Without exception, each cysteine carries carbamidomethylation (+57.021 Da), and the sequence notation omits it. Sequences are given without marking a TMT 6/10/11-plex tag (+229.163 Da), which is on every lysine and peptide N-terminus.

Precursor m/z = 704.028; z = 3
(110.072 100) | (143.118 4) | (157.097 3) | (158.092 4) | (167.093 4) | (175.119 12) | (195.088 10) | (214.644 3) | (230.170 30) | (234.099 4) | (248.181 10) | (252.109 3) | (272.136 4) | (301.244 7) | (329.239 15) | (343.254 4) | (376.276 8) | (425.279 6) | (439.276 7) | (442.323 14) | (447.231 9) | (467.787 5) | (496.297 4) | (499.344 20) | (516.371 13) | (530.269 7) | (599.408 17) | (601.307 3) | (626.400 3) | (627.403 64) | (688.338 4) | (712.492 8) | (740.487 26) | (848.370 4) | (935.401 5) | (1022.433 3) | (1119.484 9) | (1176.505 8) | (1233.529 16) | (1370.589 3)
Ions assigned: {"y1": 175.119, "y4": 447.231, "y5": 530.269, "y6": 601.307, "y7": 688.338, "y8": 848.370, "y9": 935.401, "y10": 1022.433, "y11": 1119.484, "y12": 1176.505, "y13": 1233.529, "y14": 1370.589, "b1": 329.239, "b2": 442.323, "b3": 499.344, "b4": 627.403, "b5": 740.487, "b6^2": 439.276, "b7^2": 467.787, "b8^2": 496.297, "y1-17": 158.092, "y2-17": 272.136, "a1": 301.244, "a4": 599.408, "a5": 712.492, "internal HG-28": 167.093, "internal HG": 195.088, "internal HGG": 252.109, "imm H": 110.072, "tag ion": 230.170}
Putative peptide: VLGQLHGGPSSCSAT[Dehydrated]GTNR, probability 85%
Modified residues: dehydration on T15
Bonds covered: 16 of 18
Observed mass: 2109.062 Da

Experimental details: organism=Plasmodium falciparum. Sample conditions: run type: fraction series; material: live cells; treatment: SC83288 dose series and vehicle (DMSO); thermal challenge temperature: 37 °C; TMT channels: 10-point SC83288 concentration range and DMSO; fraction: 8. Proteins were proteolysed with trypsin. Spectra from Q Exactive, fragmentation method HCD.